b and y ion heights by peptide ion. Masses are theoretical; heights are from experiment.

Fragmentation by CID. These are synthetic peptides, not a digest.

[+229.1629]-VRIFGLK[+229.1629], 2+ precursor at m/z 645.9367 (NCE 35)
mz[329.239]=17 b1
mz[376.276]=98 y1
mz[401.760]=2 b5(2+)
mz[458.303]=3 b6(2+)
mz[481.821]=25 y6(2+)
mz[485.340]=60 b2
mz[489.360]=22 y2
mz[546.381]=44 y3
mz[598.424]=26 b3
mz[693.450]=70 y4
mz[745.492]=15 b4
mz[802.514]=13 b5
mz[806.534]=100 y5
mz[915.598]=67 b6
mz[962.635]=14 y6

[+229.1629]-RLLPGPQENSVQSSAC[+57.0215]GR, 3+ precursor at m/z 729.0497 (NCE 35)
mz[232.140]=5 y2
mz[250.181]=4 b2(2+)
mz[306.723]=5 b3(2+)
mz[355.250]=6 b4(2+)
mz[383.760]=9 b5(2+)
mz[386.271]=9 b1
mz[392.171]=11 y3
mz[432.287]=14 b6(2+)
mz[463.208]=20 y4
mz[496.316]=41 b7(2+)
mz[499.355]=11 b2
mz[533.241]=3 y10(2+)
mz[550.240]=30 y5
mz[560.837]=88 b8(2+)
mz[597.762]=8 y11(2+)
mz[612.439]=70 b3
mz[617.859]=58 b9(2+)
mz[637.272]=92 y6
mz[661.375]=70 b10(2+)
mz[661.791]=58 y12(2+)
mz[709.492]=14 b4
mz[710.909]=95 b11(2+)
mz[738.828]=3 y14(2+)
mz[765.331]=100 y7
mz[766.514]=56 b5
mz[774.938]=80 b12(2+)
mz[787.355]=76 y15(2+)
mz[818.454]=27 b13(2+)
mz[843.897]=15 y16(2+)
mz[861.970]=14 b14(2+)
mz[863.566]=3 b6
mz[864.399]=45 y8
mz[897.489]=13 b15(2+)
mz[900.439]=1 y17(2+)
mz[951.431]=40 y9
mz[977.504]=10 b16(2+)
mz[991.625]=11 b7
mz[1006.015]=18 b17(2+)
mz[1065.474]=43 y10
mz[1120.668]=8 b8
mz[1194.517]=18 y11
mz[1234.711]=4 b9
mz[1321.743]=4 b10
mz[1322.575]=5 y12
mz[1419.628]=4 y13
mz[1420.811]=8 b11
mz[1476.650]=2 y14
mz[1573.702]=3 y15

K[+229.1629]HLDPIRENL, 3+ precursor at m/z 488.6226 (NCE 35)
mz[248.166]=43 b2(2+)
mz[304.708]=20 b3(2+)
mz[362.221]=100 b4(2+)
mz[371.216]=15 y6(2+)
mz[375.187]=2 y3
mz[410.748]=3 b5(2+)
mz[467.290]=7 b6(2+)
mz[495.324]=13 b2
mz[553.801]=1 y9(2+)
mz[608.408]=2 b3
mz[609.861]=3 b8(2+)
mz[644.373]=2 y5
mz[666.883]=5 b9(2+)
mz[723.435]=3 b4
mz[741.425]=49 y6
mz[856.452]=13 y7
mz[969.536]=4 y8